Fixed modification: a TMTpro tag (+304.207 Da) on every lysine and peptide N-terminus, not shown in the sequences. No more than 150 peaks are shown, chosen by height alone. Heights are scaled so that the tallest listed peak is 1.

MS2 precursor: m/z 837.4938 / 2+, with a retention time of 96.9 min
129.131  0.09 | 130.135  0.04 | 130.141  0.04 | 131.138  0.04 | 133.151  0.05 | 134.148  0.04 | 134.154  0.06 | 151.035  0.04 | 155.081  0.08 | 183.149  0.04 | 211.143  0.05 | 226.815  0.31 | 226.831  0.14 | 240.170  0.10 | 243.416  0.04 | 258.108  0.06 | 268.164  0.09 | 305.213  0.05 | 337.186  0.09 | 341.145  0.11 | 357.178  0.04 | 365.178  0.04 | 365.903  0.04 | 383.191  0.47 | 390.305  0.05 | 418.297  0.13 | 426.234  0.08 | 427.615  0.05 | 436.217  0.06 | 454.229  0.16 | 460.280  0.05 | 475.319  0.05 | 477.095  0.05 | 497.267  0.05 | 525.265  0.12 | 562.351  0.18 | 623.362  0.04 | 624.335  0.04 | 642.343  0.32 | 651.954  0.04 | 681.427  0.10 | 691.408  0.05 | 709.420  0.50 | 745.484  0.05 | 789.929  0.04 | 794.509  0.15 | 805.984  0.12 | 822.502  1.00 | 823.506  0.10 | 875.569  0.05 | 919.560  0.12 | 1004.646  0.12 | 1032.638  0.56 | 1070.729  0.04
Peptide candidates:
* IGSFIPIPGIDAAV, 0.99
Mods: only the fixed ones | Elemental formula: C73[13C]7H129N15[15N]2O21 | Calculated monoisotopic mass: 1672.9724 Da | Intensity explained: 75% | Backbone bonds with an ion: 7 of 13 | Precursor neutral mass: 1672.973 Da | Order not fixed by the main ion series: P8-V14
Matched peaks: {"129.131": "tag reporter", "130.135": "tag reporter", "130.141": "tag reporter", "131.138": "tag reporter", "133.151": "tag reporter", "134.148": "tag reporter", "134.154": "tag reporter", "155.081": "int PG", "183.149": "int IP-CO", "211.143": "int IP", "258.108": "int DAA", "268.164": "int IPG", "305.213": "intact tag", "357.178": "y(4)-H2O+", "383.191": "int PGID", "390.305": "a(1)+", "418.297": "b(1)+", "454.229": "int PGIDA", "475.319": "b(2)+", "525.265": "int PGIDAA", "562.351": "b(3)+", "624.335": "y(7)-H2O+", "642.343": "y(7)+", "681.427": "a(4)+", "691.408": "b(4)-H2O+", "709.420": "b(4)+", "794.509": "a(5)+", "822.502": "b(5)+", "823.506": "b(5)+ 13C", "919.560": "b(6)+", "1004.646": "a(7)+", "1032.638": "b(7)+"}

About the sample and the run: The proteins underwent trypsin digestion. Instrument of acquisition: Orbitrap Fusion Lumos.